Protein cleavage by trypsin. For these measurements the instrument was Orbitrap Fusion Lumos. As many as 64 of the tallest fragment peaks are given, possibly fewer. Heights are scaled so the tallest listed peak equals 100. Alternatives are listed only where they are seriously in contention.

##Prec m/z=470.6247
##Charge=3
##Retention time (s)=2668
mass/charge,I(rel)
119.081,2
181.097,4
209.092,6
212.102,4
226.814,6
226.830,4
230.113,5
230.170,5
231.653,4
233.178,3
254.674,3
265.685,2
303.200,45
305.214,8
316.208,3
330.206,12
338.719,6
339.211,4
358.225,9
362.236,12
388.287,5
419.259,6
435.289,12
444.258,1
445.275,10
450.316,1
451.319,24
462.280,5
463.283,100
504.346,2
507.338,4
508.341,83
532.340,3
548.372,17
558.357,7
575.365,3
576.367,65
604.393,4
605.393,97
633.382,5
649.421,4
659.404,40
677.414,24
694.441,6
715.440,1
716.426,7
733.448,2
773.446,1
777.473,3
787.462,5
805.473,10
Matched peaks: b_2 at 463.283; y_3 at 605.393; y_2 at 508.341; b_3 at 576.367; y_3^2+ at 303.200; b_4-H2O at 659.404; y_1 at 451.319; b_4 at 677.414; a_3 at 548.372; a_2 at 435.289; b_1 at 362.236; b_5 at 805.473; b_2-H2O at 445.275; tag ion at 305.214; y_4-NH3 at 716.426; b_3-H2O at 558.357; internal-TQ at 230.113; b_5-H2O at 787.462; a_4 at 649.421; internal-TQ-H2O at 212.102; y_2^2+ at 254.674; a_5 at 777.473; y_4 at 733.448; y_4-H2O at 715.440
Interpretation: (+304.21)-GTLTQPGK(+304.21)
Probability: 99%
Competing matches: nothing close
Modified residues: a TMTpro tag on the N-terminus and a TMTpro tag on K8
Elemental formula: C50[13C]14H110N12[15N]4O18
Calculated mass: 1408.8535 Da
Matched intensity: 83%
Bond coverage: 7 of 7
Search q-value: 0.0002
Measured neutral mass: 1408.852 Da
Order not shown by the fragments: none